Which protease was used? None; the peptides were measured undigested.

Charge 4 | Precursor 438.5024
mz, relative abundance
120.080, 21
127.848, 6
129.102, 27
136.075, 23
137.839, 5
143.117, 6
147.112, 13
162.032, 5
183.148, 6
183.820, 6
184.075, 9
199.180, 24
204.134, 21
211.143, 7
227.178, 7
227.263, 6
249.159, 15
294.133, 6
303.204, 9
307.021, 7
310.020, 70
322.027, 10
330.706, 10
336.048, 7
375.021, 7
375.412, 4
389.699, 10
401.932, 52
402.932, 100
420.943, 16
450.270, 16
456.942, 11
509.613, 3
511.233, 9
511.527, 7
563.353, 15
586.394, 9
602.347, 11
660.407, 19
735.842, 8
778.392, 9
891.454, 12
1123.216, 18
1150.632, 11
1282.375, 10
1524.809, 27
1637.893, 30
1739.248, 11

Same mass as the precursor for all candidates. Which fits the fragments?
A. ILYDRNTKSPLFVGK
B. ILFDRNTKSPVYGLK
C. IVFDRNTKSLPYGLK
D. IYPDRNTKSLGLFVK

A
Ion types: b and y; matched: 10 for A, 4 for B, 2 for C and 3 for D.

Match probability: 99%
Marked peaks:
imm F 120.08
y1-H2O 129.10
imm Y 136.08
y1 147.11
a2 199.18
y2 204.13
b2 227.18
y3 303.20
y6 2+ 330.71
y4 450.27
y5 563.35
y6 660.41
y13 1524.81
y14 1637.89